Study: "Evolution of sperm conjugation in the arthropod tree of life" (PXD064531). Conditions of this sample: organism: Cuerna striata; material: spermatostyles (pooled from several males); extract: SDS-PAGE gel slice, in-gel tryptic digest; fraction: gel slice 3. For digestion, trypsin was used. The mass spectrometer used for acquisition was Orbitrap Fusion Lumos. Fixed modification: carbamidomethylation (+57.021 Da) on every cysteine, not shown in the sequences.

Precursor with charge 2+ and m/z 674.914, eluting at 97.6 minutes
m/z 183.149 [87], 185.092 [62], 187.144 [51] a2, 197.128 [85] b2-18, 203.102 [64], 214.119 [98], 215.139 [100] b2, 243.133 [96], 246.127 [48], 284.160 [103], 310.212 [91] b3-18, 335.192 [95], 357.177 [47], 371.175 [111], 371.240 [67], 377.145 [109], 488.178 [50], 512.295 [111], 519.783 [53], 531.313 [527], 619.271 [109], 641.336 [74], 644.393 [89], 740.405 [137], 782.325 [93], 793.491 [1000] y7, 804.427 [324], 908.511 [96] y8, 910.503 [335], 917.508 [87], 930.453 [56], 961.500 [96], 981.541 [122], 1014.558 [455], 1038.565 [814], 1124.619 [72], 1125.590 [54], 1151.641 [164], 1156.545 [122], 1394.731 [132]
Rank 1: LTLIDPPTLLPR (prob. 90%)
Calculated monoisotopic mass: 1347.8126 Da
Matched intensity: 22%
Cleavages seen: 3 of 11
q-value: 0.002
Protein match: Uncharacterized protein (g.33672, A0A1B6EQ30)
Measured neutral mass: 1347.813 Da
Stretches of unproven order: L1-T2, P6-R12
Likely co-fragmented peptide: IEFNDYVQPICLPVSTK, 3+, precursor 675.01. Ions: 243.13 -> b2, 335.19 -> y3, 531.31 -> y5, 619.27 -> b5, 804.43 -> y7, 917.51 -> y8, 1014.56 -> y9